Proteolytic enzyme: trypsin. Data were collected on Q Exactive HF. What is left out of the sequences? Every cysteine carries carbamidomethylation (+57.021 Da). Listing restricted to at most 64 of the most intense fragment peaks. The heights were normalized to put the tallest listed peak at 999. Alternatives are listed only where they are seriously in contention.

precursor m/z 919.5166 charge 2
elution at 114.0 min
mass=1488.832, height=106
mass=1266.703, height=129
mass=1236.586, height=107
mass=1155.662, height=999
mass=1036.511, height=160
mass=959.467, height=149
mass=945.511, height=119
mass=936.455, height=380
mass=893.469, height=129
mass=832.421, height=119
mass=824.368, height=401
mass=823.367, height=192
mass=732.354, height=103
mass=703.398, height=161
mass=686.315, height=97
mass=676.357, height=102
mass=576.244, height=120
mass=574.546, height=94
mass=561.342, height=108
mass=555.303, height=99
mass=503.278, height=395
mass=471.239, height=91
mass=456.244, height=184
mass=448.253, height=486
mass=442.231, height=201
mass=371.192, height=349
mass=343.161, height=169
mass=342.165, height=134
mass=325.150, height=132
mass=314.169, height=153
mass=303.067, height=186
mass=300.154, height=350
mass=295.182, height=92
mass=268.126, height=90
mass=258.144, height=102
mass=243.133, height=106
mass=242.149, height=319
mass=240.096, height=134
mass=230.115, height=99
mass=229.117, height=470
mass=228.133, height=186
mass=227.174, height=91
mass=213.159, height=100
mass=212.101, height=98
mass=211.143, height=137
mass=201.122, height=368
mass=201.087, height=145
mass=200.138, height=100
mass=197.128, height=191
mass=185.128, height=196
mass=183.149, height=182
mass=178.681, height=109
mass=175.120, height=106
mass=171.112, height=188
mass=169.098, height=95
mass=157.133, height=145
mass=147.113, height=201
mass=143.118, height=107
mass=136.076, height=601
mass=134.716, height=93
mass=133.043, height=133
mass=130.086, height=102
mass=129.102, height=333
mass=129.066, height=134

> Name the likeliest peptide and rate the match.
AAVEALQPIIETVGGIEK (confidence 99%)

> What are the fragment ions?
{"y1 +K": 147.113, "y5": 503.278, "y7 +TV": 703.398, "y8 +E": 832.421, "y9 +I": 945.511, "y11 +PI": 1155.662, "b3 +AAV": 242.149, "b4 +E": 371.192, "b5 +A": 442.231, "b6 +L": 555.303, "y1-H2O": 129.102, "y1-NH3": 130.086, "y2-H2O": 258.144, "y12-NH3": 1266.703, "internal GGI": 228.133, "internal AVE": 300.154, "internal EAL": 314.169}

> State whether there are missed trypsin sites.
Zero.